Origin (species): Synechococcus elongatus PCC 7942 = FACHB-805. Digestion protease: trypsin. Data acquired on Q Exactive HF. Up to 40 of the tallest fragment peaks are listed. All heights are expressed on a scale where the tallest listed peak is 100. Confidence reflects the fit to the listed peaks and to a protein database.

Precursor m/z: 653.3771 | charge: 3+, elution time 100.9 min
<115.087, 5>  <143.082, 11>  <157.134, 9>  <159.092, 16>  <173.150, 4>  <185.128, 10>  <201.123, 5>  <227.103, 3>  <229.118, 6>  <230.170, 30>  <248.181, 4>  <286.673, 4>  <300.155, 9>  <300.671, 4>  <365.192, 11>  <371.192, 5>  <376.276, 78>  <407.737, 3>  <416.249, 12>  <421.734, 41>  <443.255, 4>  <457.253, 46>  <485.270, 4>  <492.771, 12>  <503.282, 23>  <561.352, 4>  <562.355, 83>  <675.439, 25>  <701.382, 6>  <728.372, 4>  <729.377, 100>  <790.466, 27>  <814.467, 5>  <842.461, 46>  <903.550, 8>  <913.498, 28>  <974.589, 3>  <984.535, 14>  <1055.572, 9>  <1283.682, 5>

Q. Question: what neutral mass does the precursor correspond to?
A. The expression (m/z − 1.00728) × 3 evaluates to 1957.109 Da.

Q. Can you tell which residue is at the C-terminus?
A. Lysine (K).

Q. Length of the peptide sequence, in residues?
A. It contains 13 residues.

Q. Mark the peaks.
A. b4 (729.38); y2 (562.36); y1 (376.28); b5 (842.46); tag ion (230.17); b6 (913.50); y4 (790.47); y3 (675.44); b2 (503.28); immonium W (159.09); b7 (984.54); b1 (416.25); AA internal (143.08); LA internal (185.13); b8 (1055.57); ALD internal (300.16); LA-28 internal (157.13); y5 (903.55); LD internal (229.12); a4 (701.38); LD-28 internal (201.12); b10 (1283.68); a5 (814.47); AALD internal (371.19); AA-28 internal (115.09); b2-18 (485.27); y6 (974.59); PE internal (227.10)

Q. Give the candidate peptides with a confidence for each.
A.
  [TMT6plex]-WSPELAAALDLWK[TMT6plex] - 0.99

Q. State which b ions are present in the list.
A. b1, b2, b4, b5, b6, b7, b8 and b10.

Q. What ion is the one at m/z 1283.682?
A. The m/z 1283.682 peak is b10, meaning the first 10 residues (WSPELAAALD), charge 1+.

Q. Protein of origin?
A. Ribulose bisphosphate carboxylase large chain (cbbL, Q31NB3), residues 448 to 460.